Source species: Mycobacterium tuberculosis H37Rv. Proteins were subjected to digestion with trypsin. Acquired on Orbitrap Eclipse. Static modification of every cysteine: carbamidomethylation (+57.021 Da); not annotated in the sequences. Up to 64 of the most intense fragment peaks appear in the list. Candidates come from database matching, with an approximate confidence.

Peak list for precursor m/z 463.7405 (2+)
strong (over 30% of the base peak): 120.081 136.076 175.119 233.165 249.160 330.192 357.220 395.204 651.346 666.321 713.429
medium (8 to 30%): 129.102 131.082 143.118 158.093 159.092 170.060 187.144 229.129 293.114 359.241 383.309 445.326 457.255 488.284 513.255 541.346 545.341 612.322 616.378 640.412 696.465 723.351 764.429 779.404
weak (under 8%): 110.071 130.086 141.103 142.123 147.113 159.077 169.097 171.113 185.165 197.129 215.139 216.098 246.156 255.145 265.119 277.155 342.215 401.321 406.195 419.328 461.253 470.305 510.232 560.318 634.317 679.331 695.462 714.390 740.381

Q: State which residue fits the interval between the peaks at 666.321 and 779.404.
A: The step is 113.083; leucine or isoleucine (L/I) has residue mass 113.084 and matches it.

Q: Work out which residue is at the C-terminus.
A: Arginine (R)

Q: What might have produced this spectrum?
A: FIGVDGYR
Certainty: 99%

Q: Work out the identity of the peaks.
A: 175.119 -> y1 | 395.204 -> y3 | 510.232 -> y4 | 666.321 -> y6 | 779.404 -> y7 | 158.093 -> y1-NH3 | 233.165 -> a2 | 120.081 -> Imm-F | 136.076 -> Imm-Y
Likely interfering peptide: YLYEIAR (2+, m/z 464.25): 246.156 -> y2 | 277.155 -> b2 | 359.241 -> y3 | 488.284 -> y4 | 651.346 -> y5 | 764.429 -> y6